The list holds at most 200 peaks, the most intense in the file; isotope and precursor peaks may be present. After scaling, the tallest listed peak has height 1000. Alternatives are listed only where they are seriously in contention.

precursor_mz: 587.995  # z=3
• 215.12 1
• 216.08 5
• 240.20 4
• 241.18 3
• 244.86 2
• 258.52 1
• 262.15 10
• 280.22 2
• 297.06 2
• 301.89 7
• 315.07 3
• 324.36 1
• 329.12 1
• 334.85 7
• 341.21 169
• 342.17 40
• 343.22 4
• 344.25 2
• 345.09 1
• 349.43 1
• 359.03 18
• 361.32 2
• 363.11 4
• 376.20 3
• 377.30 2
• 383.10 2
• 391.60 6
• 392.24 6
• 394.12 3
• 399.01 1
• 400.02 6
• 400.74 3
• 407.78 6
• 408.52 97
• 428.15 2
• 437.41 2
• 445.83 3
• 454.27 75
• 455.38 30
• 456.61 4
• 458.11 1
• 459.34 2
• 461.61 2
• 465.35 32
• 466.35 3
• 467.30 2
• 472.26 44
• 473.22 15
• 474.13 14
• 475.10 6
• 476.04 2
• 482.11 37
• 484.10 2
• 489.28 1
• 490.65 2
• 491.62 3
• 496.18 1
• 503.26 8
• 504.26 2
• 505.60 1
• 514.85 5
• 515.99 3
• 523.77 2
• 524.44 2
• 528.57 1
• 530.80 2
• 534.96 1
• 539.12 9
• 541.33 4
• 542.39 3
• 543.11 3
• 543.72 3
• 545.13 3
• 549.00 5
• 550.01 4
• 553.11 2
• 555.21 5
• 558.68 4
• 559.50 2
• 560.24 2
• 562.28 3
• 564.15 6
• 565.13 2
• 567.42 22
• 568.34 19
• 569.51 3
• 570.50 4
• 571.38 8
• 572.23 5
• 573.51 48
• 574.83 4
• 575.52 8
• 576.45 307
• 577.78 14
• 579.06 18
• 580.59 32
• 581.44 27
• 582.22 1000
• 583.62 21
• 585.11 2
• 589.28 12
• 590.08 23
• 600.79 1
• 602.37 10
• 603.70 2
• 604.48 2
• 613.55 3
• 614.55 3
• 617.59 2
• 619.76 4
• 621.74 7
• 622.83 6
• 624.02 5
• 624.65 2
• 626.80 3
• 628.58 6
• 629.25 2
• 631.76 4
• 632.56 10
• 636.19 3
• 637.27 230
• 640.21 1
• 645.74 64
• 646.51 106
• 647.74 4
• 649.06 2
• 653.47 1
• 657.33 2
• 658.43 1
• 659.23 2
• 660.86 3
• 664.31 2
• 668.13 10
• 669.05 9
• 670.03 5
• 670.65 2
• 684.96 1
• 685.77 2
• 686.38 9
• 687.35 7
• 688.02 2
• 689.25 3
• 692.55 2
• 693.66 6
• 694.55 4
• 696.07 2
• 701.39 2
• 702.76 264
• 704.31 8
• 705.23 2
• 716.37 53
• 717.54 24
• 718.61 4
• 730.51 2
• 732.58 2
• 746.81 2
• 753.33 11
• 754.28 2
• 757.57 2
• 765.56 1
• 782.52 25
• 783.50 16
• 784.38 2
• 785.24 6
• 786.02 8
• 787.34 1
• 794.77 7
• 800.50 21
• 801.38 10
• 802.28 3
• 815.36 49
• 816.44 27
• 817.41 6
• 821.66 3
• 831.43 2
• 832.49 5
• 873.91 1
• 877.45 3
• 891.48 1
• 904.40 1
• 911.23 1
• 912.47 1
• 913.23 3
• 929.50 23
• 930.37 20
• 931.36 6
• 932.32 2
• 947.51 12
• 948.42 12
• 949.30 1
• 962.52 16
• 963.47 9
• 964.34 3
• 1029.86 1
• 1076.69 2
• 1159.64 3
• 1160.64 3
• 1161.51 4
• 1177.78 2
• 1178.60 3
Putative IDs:
  [TMT6plex]-GTDVNVFNTILTT[Dehydrated]R (confidence 0.25)
  [TMT6plex]-GTDVNVFNTILT[Dehydrated]TR (confidence 0.15)
Fragment annotation under the best match:
m/z 472.26: y4
m/z 800.50: y7 +NTI
m/z 716.37: b5
m/z 815.36: b6 +V
m/z 408.52: b6(2+)
m/z 645.74: b10(2+)
m/z 702.76: b11(2+) +L
m/z 341.21: y3-H2O
m/z 454.27: y4-H2O
m/z 567.42: y5-H2O
m/z 782.52: y7-H2O
m/z 929.50: y8-H2O
m/z 465.35: y8-H2O(2+)
m/z 637.27: b10-H2O(2+) or b10-NH3(2+)
m/z 582.22: prec-H2O(3+)
m/z 455.38: y4-H2O isotope
m/z 473.22: y4 isotope
m/z 717.54: b5 isotope
m/z 783.50: y7-H2O isotope
m/z 801.38: y7 isotope
m/z 816.44: b6 isotope

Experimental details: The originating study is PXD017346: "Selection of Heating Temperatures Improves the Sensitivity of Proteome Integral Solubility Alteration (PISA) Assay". Material from Homo sapiens was analysed. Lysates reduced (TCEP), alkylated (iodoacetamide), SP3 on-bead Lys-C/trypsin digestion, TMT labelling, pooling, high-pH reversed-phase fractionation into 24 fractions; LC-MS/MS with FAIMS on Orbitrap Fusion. Sample conditions: material: cell line lysate. Digestion enzyme: trypsin. MS instrument: Orbitrap Fusion | fragmentation: CID. Low-resolution MS/MS; allow 0.5 m/z on fragment masses.